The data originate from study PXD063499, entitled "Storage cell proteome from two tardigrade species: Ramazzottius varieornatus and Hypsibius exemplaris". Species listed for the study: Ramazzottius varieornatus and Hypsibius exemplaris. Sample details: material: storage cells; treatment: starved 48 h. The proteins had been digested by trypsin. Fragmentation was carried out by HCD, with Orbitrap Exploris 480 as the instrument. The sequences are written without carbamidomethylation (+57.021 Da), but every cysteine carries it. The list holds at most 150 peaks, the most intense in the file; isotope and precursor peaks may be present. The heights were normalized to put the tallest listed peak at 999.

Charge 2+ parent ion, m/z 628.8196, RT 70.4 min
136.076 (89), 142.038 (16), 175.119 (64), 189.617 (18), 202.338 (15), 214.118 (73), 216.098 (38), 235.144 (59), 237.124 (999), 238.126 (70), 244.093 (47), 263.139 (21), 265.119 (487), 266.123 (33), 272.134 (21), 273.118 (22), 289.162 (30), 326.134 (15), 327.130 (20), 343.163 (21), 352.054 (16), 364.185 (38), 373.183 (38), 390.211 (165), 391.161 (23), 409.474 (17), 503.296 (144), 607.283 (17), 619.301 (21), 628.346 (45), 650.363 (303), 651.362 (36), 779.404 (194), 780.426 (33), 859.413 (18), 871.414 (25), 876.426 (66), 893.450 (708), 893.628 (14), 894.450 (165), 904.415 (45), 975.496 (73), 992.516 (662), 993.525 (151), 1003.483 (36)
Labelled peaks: 136.076: Imm-Y, 175.119: y1, 214.118: VN internal, 216.098: TN internal, 235.144: YV-CO internal, 237.124: a2, 238.126: a2 M+1, 244.093: NE internal, 263.139: YV internal, 265.119: b2, 266.123: b2 M+1, 272.134: y2-NH3, 289.162: y2, 343.163: VNE internal, 364.185: b3, 373.183: y3-NH3, 390.211: y3, 391.161: NEF internal, 503.296: y4, 650.363: y5, 651.362: y5 M+1, 779.404: y6, 876.426: y7-NH3, 893.450: y7, 894.450: y7 M+1, 975.496: y8-NH3, 992.516: y8, 993.525: y8 M+1
Putative IDs: {"TYVNEFITNR": "99%"}
Modified residues: none; Molecular formula: C56H85N15O18; Theoretical neutral mass: 1255.6197 Da; Intensity explained: 92%; Source protein: Chitin-binding type-2 domain-containing protein (RvY_05058-1, A0A1D1UTU5); Location: 281-290; Organism: Ramazzottius varieornatus; Observed mass: 1255.625 Da; Order not fixed by the main ion series: T1-Y2